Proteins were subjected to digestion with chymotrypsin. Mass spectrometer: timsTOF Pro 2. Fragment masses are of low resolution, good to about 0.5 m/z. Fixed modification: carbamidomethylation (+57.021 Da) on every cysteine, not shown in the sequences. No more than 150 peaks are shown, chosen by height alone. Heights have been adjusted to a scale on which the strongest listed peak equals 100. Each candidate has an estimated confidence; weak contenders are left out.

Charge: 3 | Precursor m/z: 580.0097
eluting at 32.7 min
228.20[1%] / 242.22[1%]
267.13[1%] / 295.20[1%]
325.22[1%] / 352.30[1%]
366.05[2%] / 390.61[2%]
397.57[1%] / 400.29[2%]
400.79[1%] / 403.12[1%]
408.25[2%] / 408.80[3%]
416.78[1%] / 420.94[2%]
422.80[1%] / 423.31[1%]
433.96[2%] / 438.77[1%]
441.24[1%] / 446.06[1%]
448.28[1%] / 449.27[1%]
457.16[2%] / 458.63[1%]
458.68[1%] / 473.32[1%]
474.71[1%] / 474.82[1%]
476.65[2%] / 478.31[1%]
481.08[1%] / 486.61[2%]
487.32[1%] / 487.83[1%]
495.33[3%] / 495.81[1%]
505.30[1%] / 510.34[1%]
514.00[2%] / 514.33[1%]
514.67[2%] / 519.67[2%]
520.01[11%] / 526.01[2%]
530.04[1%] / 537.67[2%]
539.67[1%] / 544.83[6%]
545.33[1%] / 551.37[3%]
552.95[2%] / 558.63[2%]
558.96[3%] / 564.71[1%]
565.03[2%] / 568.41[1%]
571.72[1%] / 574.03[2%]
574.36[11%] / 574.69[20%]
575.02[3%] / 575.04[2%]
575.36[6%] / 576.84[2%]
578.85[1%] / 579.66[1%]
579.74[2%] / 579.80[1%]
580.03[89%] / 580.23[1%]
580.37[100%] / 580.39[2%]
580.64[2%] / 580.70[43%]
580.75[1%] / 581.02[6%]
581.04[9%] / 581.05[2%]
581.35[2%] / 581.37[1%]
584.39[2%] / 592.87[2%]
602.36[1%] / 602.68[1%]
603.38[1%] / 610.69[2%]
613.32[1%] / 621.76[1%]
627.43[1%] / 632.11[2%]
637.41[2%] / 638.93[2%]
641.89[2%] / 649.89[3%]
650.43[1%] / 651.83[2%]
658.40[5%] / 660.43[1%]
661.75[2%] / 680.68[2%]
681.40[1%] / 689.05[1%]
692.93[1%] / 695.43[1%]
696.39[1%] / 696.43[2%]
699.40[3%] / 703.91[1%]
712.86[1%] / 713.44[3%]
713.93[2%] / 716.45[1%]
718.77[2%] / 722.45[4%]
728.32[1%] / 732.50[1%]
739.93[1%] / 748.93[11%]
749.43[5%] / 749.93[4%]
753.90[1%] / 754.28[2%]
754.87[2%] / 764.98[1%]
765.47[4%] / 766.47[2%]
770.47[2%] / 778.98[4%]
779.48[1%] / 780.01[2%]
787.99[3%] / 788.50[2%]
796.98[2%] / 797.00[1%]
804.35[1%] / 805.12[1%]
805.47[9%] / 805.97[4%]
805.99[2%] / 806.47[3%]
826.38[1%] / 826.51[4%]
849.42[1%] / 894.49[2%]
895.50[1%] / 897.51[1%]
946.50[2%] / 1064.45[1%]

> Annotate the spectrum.
295.20  y2
551.37  y4
650.43  y5
765.47  y6
894.49  y7
641.89  y10++
699.40  y11++
748.93  y12++
805.47  y13++
242.22  b2
584.39  b5
544.83  b9++
658.40  b11++
722.45  b12++
778.98  b13++
520.01  b13+++
574.36  prec-H2O+++
766.47  y6 13C
895.50  y7 13C

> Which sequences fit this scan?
{"KLVDKFLEDVKKLY": "very strong, 99%"}

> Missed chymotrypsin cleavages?
4, namely after L2, F6, L7 and L13.

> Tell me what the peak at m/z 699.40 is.
Peak at m/z 699.40, assigned y11++: the last 11 residues (DKFLEDVKKLY), charge 2+.

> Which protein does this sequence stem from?
Alpha-1-antitrypsin (SERPINA1, P01009), residues 149 to 162.